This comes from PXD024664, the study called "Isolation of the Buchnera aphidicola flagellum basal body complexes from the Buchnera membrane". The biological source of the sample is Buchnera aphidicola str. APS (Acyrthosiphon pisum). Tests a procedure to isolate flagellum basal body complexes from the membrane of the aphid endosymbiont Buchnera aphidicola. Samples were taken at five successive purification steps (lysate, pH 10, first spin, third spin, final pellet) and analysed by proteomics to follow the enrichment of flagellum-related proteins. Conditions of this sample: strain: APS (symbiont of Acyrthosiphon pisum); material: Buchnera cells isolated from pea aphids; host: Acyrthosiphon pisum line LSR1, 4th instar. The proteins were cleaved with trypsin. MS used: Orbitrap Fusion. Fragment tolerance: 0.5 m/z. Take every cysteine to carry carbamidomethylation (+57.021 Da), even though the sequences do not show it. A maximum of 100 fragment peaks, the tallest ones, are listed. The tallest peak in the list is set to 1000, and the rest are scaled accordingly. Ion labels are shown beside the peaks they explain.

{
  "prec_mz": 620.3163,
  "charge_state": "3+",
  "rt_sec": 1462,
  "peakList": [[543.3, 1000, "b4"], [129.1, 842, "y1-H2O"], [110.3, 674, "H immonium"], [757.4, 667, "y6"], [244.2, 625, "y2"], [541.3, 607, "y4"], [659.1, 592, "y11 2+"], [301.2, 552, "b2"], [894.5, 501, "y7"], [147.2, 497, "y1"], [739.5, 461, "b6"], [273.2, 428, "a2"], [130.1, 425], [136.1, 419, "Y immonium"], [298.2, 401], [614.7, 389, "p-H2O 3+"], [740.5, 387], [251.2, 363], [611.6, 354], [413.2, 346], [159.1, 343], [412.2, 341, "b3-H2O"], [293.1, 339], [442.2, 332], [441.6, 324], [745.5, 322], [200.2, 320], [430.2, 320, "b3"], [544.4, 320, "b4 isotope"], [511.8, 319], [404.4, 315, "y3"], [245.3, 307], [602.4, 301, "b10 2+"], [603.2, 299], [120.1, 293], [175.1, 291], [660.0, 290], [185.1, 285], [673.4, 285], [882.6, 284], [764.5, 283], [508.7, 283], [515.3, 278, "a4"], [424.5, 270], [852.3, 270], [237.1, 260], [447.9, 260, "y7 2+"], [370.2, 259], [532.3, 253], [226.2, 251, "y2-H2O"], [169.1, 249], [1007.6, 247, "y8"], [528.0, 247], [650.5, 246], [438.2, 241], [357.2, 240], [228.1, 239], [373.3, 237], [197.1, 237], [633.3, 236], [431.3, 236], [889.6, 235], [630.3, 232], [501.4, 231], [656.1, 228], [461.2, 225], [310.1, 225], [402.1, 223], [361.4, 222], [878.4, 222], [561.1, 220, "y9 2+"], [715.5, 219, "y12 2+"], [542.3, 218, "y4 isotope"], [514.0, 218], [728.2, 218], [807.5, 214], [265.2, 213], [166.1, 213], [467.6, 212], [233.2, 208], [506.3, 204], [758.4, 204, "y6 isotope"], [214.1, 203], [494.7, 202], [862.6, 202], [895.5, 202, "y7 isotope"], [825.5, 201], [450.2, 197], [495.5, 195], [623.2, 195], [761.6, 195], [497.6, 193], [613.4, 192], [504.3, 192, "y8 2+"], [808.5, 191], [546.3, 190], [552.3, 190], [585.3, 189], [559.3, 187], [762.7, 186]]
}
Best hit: HYEIPVILHTDHCPK
ID confidence: confident, 99%
Other candidates: none
Mods: only the fixed ones | Formula: C84H127N23O23S | Theoretical neutral mass: 1857.9196 Da | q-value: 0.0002 | Measured neutral mass: 1857.927 Da | Order not shown by the fragments: H1-Y2, P5-V6